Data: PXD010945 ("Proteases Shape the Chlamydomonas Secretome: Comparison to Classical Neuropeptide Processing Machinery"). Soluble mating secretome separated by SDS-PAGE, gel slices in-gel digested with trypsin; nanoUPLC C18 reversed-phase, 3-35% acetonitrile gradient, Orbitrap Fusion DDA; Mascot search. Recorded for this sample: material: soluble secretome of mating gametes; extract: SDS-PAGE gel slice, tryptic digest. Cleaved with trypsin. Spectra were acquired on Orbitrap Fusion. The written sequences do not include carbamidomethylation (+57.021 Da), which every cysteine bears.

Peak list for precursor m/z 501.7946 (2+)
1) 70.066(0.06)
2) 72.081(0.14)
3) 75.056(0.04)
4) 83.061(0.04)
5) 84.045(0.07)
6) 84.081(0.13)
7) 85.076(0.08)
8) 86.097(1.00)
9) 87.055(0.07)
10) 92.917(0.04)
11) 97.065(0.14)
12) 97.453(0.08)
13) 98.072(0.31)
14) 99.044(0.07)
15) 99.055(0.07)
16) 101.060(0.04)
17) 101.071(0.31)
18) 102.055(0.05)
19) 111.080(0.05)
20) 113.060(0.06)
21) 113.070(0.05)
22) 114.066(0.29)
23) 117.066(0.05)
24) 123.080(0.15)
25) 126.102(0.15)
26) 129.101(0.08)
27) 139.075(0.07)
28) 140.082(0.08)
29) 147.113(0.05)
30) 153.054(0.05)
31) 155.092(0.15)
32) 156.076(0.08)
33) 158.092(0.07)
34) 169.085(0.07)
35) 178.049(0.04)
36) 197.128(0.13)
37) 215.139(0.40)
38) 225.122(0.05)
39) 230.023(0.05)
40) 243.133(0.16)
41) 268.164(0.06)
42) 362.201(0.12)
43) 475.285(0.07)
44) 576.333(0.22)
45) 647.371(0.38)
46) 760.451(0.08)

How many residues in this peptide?
Number of residues: 9.

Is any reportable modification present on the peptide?
No, none to report.

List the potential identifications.
ELIATLNTK, very high

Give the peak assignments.
- imm(E-H2O), 84.045
- imm(K-NH3), 84.081
- imm(L/I), 86.097
- imm(N), 87.055
- a1, 102.055
- y1-H2O, 129.101
- y1, 147.113
- a2, 215.139
- b2-H2O, 225.122
- b2, 243.133
- y3, 362.201
- y4, 475.285
- y5, 576.333
- y6, 647.371
- y7, 760.451

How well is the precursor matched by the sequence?
Taking 501.7951 as the calculated m/z, the error equals -1.1 ppm.

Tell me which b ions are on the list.
b2.

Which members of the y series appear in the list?
y1, y3, y4, y5, y6 and y7.